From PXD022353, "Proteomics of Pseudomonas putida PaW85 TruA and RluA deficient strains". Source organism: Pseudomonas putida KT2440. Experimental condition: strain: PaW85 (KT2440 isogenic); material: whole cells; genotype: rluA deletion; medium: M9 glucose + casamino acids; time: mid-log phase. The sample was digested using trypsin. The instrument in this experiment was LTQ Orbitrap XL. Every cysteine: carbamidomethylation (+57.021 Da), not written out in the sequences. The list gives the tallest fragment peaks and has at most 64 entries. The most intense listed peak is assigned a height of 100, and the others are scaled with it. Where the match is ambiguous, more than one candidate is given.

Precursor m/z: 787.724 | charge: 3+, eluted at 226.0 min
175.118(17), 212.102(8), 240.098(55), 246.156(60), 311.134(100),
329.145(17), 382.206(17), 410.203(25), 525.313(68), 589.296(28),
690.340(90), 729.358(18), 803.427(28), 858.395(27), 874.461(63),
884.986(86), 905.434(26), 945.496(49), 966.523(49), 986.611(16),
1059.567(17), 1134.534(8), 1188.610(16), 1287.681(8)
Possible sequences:
* [Gln->pyro-Glu]-QLYGGQVLGQSLSAASQTVEDAR (good)
Modifications: cyclisation to pyroglutamate on the N-terminus | Chemical formula: C100H161N29O37 | Theoretical neutral mass: 2360.1608 Da | Bonds covered: 7 of 22 | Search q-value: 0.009 | Protein: Acyl-CoA thioesterase 2 (tesB, Q88DR1) | Location: 33-55 | Species: Pseudomonas putida
Fragment matches:
y6: 690.340
y2: 246.156
y5: 589.296
y8: 905.434
b7: 729.358
y1: 175.118
y11: 1134.534